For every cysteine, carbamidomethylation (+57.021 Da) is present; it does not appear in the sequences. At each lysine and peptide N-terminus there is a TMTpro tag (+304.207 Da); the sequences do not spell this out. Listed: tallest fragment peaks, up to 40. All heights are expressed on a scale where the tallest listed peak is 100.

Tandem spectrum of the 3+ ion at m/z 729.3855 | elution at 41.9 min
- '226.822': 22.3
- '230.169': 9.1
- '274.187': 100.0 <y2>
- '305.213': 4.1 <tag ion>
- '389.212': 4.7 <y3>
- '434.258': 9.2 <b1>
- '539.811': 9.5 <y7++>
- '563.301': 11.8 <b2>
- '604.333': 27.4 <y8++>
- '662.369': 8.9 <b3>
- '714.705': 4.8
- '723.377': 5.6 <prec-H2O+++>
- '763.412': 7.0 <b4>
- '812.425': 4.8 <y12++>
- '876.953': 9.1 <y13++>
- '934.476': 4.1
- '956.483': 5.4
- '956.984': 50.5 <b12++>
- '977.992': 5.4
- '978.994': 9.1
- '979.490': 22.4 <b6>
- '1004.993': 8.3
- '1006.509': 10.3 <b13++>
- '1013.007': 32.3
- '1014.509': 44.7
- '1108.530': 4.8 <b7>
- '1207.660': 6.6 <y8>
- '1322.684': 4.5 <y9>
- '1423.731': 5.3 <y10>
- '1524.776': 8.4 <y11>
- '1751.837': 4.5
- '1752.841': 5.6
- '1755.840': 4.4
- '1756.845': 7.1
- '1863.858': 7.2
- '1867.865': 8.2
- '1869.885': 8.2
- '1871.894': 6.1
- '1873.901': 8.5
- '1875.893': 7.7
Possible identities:
- EEVTTDEAGKEDVR (prob. 99%)
Modified residues: only the fixed ones
Theoretical neutral mass: 2185.1360 Da
Matched intensity: 60%
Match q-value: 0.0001
Protein match: Glycine--tRNA ligase (glyQS, Q6MNT9)
Protein positions: 324-337
Protein's organism: Bdellovibrio bacteriovorus

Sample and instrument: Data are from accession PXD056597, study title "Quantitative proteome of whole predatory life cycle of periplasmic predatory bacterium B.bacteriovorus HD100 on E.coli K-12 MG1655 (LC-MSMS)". This one is from Bdellovibrio bacteriovorus HD100. Recorded for this sample: strain: HD100 and K-12 MG1655; material: cell pellet; genotype: wild type; medium: Ca/HEPES buffer. The digest was prepared with trypsin. These spectra were measured on Orbitrap Fusion Lumos.